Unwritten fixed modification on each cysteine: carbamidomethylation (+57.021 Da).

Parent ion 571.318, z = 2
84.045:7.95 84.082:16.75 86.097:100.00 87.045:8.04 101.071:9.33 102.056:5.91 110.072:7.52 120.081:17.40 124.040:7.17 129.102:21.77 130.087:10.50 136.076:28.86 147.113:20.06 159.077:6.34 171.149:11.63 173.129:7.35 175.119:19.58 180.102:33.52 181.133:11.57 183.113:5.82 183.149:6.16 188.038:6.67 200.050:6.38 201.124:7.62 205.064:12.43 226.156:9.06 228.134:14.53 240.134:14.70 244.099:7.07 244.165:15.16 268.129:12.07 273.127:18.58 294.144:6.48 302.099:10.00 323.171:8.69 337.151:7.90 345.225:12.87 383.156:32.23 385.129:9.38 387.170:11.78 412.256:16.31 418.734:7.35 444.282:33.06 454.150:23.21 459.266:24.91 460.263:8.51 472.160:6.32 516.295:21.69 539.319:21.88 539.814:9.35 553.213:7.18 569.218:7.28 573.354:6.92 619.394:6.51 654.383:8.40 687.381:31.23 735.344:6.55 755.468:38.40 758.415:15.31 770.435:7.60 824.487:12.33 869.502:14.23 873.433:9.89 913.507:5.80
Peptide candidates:
#1 GM(+15.99)LGLLEPPAK	95%
Modifications: oxidation on M2 | Elemental formula: C51H88N12O15S | Matched intensity: 28% | Bonds covered: 5 of 10 | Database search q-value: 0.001 | Neutral mass: 1140.621 Da
Explained peaks: immonium E-H2O (84.045), immonium K-NH3 (84.082), immonium L/I (86.097), immonium E (102.056), y1-H2O (129.102), y1-NH3 (130.087), y1 (147.113), y2-NH3 (201.124), b2 (205.064), y4 (412.256), prec-CH4SO++ (539.319), y6 (654.383), y8 (824.487)

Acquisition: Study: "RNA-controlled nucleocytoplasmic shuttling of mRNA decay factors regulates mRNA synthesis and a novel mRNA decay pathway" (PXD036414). Sample source (organism): Saccharomyces cerevisiae. Experimental condition: treatment: anti-FLAG pull-down (bait Xrn1-FLAG); extract: SDS-PAGE in-gel tryptic digest. Proteins were cut into peptides with trypsin. Peptides were fragmented with HCD and the spectra were recorded on Q Exactive.